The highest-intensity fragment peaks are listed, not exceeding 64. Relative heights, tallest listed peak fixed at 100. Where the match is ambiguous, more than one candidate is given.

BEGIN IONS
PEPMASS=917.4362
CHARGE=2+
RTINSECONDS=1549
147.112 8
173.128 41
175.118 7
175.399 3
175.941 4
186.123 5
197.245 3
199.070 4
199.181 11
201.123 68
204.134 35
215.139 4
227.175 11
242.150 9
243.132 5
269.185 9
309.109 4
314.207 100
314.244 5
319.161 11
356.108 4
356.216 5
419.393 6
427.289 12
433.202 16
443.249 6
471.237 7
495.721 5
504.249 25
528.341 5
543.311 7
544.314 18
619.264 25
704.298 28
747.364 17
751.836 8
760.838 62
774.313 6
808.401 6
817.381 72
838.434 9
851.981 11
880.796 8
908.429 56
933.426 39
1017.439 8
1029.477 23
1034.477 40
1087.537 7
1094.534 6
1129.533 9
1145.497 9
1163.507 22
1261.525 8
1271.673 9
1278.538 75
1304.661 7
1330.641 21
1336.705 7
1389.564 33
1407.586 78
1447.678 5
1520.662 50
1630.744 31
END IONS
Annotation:
- 147.112: y1 +K
- 204.134: y2 +G
- 319.161: y3 +D
- 433.202: y4 +N
- 504.249: y5 +A
- 619.264: y6 +D
- 747.364: y7 +K
- 933.426: y9 +GE
- 1034.477: y10 +T
- 1163.507: y11 +E
- 1278.538: y12 +D
- 1407.586: y13 +E
- 704.298: y13++
- 1520.662: y14 +L
- 760.838: y14++
- 817.381: y15++ +L
- 201.123: b2 +SL
- 314.207: b3 +L
- 427.289: b4 +L
- 1330.641: b12
- 1630.744: b15 +AND
- 186.123: y2-H2O
- 1017.439: y10-NH3
- 1145.497: y11-H2O
- 1261.525: y12-NH3
- 1389.564: y13-H2O
- 751.836: y14-H2O++
- 173.128: a2
- 908.429: p-H2O++
- 199.181: int LL-CO
- 215.139: int LE-CO
- 227.175: int LL
- 243.132: int LE
- 356.216: int LLE
Hits:
* SLLLEDETGEKDANDGK - 0.99
Modified residues: none
Chemical formula: C75H124N20O33
Precursor error: -3.3 ppm
Share of listed intensity explained: 83%
Bonds covered: 14 of 16
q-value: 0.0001
Measured neutral mass: 1832.858 Da

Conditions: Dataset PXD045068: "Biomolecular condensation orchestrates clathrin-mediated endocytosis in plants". The origin of the sample is Arabidopsis thaliana. Recorded for this sample: strain: PSB-D; material: cell suspension culture. Protein digestion was performed with trypsin. The experiment used Q Exactive as its mass spectrometer.